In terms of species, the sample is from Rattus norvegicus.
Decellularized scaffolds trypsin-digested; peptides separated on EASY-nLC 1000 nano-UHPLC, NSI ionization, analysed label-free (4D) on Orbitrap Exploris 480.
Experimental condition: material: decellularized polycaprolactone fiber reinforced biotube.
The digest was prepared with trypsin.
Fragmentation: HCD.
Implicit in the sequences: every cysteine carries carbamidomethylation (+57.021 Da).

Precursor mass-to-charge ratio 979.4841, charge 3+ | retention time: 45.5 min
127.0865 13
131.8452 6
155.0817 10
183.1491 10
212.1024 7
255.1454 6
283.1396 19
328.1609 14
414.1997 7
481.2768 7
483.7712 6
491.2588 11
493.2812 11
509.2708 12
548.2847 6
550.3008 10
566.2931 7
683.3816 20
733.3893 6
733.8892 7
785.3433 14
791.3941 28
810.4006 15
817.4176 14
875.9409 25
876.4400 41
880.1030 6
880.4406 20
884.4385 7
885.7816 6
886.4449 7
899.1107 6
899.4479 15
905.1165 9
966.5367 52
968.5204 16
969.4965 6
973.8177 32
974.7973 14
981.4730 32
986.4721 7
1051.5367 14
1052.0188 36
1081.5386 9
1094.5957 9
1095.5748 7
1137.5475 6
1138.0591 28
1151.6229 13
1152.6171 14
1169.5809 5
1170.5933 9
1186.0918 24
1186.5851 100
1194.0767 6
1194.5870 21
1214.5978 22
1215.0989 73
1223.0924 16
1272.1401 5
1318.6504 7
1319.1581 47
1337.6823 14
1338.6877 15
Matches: {"GPAGP[Oxidation]IGPP[Oxidation]GPAGQP[Oxidation]GDKGEGGAP[Oxidation]GLP[Oxidation]GIAGPR": 0.25, "GPAGP[Oxidation]IGPPGP[Oxidation]AGQP[Oxidation]GDKGEGGAP[Oxidation]GLP[Oxidation]GIAGPR": 0.05, "GPAGP[Oxidation]IGPP[Oxidation]GPAGQP[Oxidation]GDKGEGGAP[Oxidation]GLPGIAGP[Oxidation]R": 0.05}
Neutral mass: 2935.430 Da
Explained peaks (first sequence):
127.0865: a2
155.0817: b2
255.1454: y2-NH3
283.1396: b4
414.1997: P[Oxidation]GDK internal
481.2768: a6
483.7712: y10^2
491.2588: b6-H2O
509.2708: b6
548.2847: b7-H2O
566.2931: b7
683.3816: y7
733.3893: y16^2
733.8892: y16^2 isotope
791.3941: b18-H2O^2
875.9409: y19^2
876.4400: y19^2 isotope
966.5367: y10
973.8177: p-NH3^3
1094.5957: y12
1137.5475: y25^2
1151.6229: y13
1152.6171: y13 isotope
1186.0918: y26^2
1186.5851: b14
1214.5978: y27^2
1318.6504: y29-H2O^2
1319.1581: y29-NH3^2
1337.6823: y15
1338.6877: y15 isotope